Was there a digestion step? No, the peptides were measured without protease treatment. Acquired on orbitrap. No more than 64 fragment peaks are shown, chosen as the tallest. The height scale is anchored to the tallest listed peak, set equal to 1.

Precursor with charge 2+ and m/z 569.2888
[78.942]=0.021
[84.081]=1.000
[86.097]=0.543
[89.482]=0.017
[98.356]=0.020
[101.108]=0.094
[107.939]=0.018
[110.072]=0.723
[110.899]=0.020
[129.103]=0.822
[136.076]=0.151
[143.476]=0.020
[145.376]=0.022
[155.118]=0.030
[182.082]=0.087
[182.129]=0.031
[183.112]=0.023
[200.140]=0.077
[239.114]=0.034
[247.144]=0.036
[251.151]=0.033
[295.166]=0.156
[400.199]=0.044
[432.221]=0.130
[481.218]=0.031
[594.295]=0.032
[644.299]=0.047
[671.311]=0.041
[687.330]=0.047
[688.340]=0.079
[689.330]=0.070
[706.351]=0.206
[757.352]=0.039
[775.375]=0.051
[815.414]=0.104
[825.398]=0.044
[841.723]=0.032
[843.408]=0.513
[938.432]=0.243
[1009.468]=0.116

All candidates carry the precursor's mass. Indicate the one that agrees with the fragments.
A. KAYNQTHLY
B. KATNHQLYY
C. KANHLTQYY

A; KAYNQTHLY. Matched b and y ions per candidate: 9 for A, 4 for B and 5 for C.

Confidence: firm, 99%
Assigned peaks: {"84.081": "imm K-NH3", "86.097": "imm L/I", "101.108": "a1", "110.072": "imm H", "136.076": "imm Y", "182.082": "y1", "182.129": "b2-H2O", "183.112": "b2-NH3", "200.140": "b2", "239.114": "int. TH", "251.151": "int. HL", "295.166": "y2", "432.221": "y3", "481.218": "int. NQTH", "644.299": "y5-NH3", "688.340": "b6-H2O", "689.330": "b6-NH3", "706.351": "b6", "757.352": "y6-H2O", "775.375": "y6", "815.414": "a7", "825.398": "b7-H2O", "843.408": "b7", "938.432": "y7", "1009.468": "y8"}